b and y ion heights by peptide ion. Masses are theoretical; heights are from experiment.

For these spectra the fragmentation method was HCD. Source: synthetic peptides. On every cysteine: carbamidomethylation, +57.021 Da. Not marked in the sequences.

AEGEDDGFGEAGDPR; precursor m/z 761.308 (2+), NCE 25
(1321.529,10) (y13)
(1264.508,2) (y12)
(1250.444,27) (b13)
(1135.465,16) (y11)
(1078.396,4) (b11)
(1020.438,9) (y10)
(1007.359,7) (b10)
(905.411,14) (y9)
(878.316,3) (b9)
(848.390,7) (y8)
(821.295,8) (b8)
(725.789,3) (y14 2+)
(701.321,28) (y7)
(674.226,3) (b7)
(661.268,10) (y13 2+)
(644.300,5) (y6)
(617.205,5) (b6)
(515.257,13) (y5)
(502.178,4) (b5)
(444.220,7) (y4)
(387.199,2) (y3)
(387.151,5) (b4)
(272.172,100) (y2)
(258.108,4) (b3)
(201.087,9) (b2)
(175.119,2) (y1)

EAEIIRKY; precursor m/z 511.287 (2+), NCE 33
(892.525,10) (y7)
(840.494,9) (b7)
(821.488,61) (y6)
(712.399,4) (b6)
(692.445,66) (y5)
(579.361,100) (y4)
(466.277,41) (y3)
(446.766,23) (y7 2+)
(443.214,2) (b4)
(420.751,20) (b7 2+)
(411.248,14) (y6 2+)
(346.726,16) (y5 2+)
(330.130,21) (b3)
(310.176,10) (y2)
(290.184,2) (y4 2+)
(201.087,29) (b2)
(182.081,14) (y1)

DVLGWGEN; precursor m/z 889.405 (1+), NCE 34
(675.310,11) (y6)
(628.309,22) (b6)
(571.287,17) (b5)
(562.226,13) (y5)
(505.204,33) (y4)
(385.208,100) (b4)
(328.187,41) (b3)
(319.125,40) (y3)
(262.103,15) (y2)
(215.103,89) (b2)
(133.061,71) (y1)

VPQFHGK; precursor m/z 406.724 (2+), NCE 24
(713.373,15) (y6)
(616.320,8) (y5)
(488.262,4) (y4)
(357.190,100) (y6 2+)
(341.193,2) (y3)
(204.134,2) (y2)
(197.128,2) (b2)